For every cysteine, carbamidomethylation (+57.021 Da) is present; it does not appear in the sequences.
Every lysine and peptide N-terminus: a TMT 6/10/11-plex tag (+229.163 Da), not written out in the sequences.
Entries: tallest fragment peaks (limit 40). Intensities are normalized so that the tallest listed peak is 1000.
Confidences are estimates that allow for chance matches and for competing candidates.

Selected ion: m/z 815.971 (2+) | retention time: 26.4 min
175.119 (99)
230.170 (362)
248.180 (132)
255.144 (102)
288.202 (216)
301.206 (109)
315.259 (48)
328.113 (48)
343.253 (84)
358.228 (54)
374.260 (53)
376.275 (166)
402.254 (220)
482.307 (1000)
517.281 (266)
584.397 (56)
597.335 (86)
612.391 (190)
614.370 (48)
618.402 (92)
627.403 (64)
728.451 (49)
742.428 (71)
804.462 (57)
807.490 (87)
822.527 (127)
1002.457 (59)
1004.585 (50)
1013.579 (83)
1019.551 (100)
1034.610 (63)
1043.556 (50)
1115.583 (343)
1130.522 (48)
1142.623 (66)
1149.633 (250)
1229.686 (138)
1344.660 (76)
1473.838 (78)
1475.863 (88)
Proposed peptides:
1) ATPLPIPDDPLPR (prob. 99%)
Modified residues: only the fixed ones
Molecular formula: C72[13C]4H124N17[15N]O21
Monoisotopic mass: 1629.9293 Da
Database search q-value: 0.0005
Taxon: Chaetomium thermophilum
Neutral mass: 1629.927 Da
Residues whose order the peaks leave open: P3-L4, P5-I6, P7-D8, P10-P12
Peak annotations: y1 at 175.119; intact tag at 230.170; y2-NH3 at 255.144; b1 at 301.206; int PDD at 328.113; a2 at 374.260; b2 at 402.254; y4 at 482.307; a4 at 584.397; y5 at 597.335; b4 at 612.391; b6 at 822.527; y9 at 1019.551; b8 at 1034.610; b9 at 1149.633; y11 at 1229.686
Probable co-eluting peptide: LNGLTVADEIK (2+), giving y1 at 376.275; y3 at 618.402; b4 at 627.403; b5 at 728.451; y5 at 804.462; y7 at 1004.585; b8 at 1013.579; b9 at 1142.623

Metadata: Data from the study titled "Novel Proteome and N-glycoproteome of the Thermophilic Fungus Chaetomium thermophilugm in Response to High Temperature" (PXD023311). Origin (species): Thermochaetoides thermophila. Experimental condition: strain: CGMCC 3.17990; material: mycelium; medium: CCM medium; time: 3 days growth; temperature: 30, 50 and 55 °C mixed in one TMT set; fraction: 2. The protease here was trypsin. Peptides were fragmented with HCD and the spectra were recorded on Q Exactive Plus.